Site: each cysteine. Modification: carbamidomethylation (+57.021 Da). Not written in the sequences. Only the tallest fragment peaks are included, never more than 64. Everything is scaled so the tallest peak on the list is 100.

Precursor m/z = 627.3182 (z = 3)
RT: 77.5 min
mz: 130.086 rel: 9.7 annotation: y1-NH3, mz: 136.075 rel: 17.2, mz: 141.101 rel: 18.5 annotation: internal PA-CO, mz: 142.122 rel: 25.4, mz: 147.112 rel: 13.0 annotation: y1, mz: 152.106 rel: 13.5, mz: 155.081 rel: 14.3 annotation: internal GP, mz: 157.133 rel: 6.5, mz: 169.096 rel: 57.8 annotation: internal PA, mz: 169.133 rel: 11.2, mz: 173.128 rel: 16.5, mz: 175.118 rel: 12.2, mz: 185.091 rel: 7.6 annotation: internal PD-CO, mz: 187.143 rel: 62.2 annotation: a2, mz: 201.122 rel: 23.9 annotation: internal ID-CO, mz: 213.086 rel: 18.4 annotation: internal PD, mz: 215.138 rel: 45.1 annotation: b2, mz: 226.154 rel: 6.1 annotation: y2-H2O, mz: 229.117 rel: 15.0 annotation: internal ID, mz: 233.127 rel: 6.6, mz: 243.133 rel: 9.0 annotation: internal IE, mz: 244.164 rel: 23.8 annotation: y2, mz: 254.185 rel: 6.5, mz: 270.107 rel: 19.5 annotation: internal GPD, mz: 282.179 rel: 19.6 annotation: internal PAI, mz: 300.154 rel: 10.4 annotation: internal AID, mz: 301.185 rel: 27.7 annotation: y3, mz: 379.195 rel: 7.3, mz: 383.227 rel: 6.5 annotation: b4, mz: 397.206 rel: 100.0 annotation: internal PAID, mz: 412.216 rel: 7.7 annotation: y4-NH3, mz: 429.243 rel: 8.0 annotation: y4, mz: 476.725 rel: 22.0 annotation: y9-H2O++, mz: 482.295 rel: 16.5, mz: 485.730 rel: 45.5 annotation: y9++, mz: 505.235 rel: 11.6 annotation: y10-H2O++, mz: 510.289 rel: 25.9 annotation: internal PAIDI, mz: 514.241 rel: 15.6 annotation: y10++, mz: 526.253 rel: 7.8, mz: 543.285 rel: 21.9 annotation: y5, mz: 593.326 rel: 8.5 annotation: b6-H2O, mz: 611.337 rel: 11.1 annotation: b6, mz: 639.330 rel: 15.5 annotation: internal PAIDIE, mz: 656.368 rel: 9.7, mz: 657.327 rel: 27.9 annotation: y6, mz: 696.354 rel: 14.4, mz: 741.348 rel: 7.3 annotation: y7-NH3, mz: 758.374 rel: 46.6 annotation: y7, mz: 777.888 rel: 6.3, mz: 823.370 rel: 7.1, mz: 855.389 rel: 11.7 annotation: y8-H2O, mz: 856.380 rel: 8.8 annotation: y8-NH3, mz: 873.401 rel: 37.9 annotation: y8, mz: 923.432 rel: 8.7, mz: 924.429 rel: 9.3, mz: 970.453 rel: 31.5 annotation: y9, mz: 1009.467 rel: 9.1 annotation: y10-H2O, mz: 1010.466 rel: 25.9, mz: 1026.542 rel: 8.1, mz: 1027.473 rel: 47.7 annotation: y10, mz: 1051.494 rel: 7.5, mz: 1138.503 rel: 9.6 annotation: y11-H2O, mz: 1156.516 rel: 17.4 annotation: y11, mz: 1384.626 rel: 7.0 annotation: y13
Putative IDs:
  LTPAIDIEGPDTNNQGPK (99%)
Molecular formula: C80H130N22O30
Intensity explained: 80%
Bond coverage: 15 of 17
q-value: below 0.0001
Source protein: AHNAK nucleoprotein (AHNAK, A0A671VWS5)
Organism: Sparus aurata
Residues whose order the peaks leave open: L1-T2, P3-A4

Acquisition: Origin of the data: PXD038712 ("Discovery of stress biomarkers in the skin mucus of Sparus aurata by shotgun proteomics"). The biological material was derived from Sparus aurata. Recorded for this sample: material: skin mucus; treatment: hypoxia. Enzyme: trypsin. The instrument was Q Exactive.